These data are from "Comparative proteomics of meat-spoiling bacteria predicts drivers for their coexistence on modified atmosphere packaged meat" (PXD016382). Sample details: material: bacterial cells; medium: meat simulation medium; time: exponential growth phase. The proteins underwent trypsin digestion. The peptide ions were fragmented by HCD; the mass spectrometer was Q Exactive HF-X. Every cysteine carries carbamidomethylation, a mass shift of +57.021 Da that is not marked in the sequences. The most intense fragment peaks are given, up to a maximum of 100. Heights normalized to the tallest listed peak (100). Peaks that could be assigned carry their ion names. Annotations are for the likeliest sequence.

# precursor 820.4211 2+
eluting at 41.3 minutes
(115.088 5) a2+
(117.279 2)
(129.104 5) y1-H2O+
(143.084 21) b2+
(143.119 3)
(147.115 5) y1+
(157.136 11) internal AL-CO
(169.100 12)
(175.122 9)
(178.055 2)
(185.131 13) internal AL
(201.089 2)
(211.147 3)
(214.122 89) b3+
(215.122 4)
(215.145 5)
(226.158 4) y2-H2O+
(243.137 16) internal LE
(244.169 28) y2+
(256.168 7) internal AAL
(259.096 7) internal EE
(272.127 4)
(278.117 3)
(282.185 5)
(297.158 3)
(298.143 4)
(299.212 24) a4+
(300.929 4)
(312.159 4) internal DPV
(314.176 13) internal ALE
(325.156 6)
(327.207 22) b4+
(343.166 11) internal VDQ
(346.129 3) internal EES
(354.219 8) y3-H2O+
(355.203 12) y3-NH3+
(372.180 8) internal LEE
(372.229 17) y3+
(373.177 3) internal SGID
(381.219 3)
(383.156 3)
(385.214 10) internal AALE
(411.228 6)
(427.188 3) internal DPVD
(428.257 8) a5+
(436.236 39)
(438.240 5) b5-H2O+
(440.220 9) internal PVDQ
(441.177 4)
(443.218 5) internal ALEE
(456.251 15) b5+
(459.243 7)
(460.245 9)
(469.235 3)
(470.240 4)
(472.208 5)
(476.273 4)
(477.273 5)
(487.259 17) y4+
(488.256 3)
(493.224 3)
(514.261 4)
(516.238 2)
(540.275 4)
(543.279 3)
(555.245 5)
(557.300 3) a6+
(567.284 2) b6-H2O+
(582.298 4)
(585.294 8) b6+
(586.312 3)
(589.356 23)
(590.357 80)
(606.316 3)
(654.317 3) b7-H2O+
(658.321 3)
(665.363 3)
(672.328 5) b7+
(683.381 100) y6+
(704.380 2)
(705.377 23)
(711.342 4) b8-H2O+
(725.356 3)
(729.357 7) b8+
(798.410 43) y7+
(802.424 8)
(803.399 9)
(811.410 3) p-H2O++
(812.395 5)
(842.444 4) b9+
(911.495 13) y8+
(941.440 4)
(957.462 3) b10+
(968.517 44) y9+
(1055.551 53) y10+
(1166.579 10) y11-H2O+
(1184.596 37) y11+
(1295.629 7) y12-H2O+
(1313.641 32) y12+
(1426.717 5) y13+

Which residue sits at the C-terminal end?
Lysine [K].

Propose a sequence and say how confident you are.
AAALEESGIDPVDQPK
Est. probability: 99%

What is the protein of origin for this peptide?
Trigger factor (tig, A0A4R9CHU2, Carnobacterium divergens), residues 77 to 92.